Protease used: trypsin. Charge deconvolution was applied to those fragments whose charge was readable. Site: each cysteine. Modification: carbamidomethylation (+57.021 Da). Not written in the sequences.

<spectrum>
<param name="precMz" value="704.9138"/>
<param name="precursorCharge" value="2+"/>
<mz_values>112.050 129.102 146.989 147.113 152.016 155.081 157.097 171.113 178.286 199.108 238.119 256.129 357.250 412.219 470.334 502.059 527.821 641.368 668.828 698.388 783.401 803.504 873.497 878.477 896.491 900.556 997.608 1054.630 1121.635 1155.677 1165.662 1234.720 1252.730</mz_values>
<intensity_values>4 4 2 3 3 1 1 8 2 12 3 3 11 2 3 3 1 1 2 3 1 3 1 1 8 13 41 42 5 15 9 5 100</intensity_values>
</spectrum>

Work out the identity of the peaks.
147.113  y1
357.250  y3
470.334  y4
803.504  y7
900.556  y8
997.608  y9
1054.630  y10
527.821  y10^2+
1155.677  y11
1252.730  y12
157.097  b2
412.219  b5
1234.720  y12-H2O
129.102  a2
155.081  GP internal
171.113  PT-CO internal
199.108  PT internal
238.119  PTG-H2O internal
256.129  PTG internal
641.368  PPSFVL internal

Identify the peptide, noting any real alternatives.
GVPTGPPSFVLPLK [0.99]

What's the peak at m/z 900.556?
m/z 900.556 is y8: the last 8 residues (PSFVLPLK), charge 1+.

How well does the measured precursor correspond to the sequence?
Using the theoretical m/z of 704.9136, one obtains an error of +0.3 ppm.

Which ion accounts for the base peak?
m/z 1252.730, ion y12, the last 12 residues (PTGPPSFVLPLK), charge 1+.

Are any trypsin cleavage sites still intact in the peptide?
It has none.